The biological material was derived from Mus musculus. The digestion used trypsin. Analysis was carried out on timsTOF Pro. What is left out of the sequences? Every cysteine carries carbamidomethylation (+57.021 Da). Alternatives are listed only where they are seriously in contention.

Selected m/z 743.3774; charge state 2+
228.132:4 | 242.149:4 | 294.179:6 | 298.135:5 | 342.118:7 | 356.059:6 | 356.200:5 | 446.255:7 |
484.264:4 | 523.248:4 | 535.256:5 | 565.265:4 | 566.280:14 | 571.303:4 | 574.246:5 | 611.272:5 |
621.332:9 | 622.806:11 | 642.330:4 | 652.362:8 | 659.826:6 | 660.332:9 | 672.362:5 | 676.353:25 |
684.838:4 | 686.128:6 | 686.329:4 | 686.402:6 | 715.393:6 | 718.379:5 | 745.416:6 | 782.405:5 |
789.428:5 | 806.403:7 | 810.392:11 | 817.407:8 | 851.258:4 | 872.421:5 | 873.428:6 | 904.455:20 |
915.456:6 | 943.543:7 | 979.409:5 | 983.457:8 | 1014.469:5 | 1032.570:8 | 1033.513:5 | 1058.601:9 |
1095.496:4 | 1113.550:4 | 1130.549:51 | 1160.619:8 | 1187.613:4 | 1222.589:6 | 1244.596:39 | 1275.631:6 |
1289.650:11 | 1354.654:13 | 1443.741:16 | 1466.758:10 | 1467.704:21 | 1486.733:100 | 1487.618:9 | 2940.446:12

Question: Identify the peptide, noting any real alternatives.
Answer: LQNPEDITEDLAK - confident, 99%

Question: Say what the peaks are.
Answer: 242.15 is b(2)+, 356.20 is b(3)+, 446.26 is y(4)+, 565.27 is b(5)-NH3+, 622.81 is y(11)++, 676.35 is y(6)+, 782.41 is a(7)+, 789.43 is y(7)+, 810.39 is b(7)+, 904.46 is y(8)+, 1033.51 is y(9)+, 1113.55 is y(10)-NH3+, 1130.55 is y(10)+, 1244.60 is y(11)+, 1354.65 is y(12)-H2O+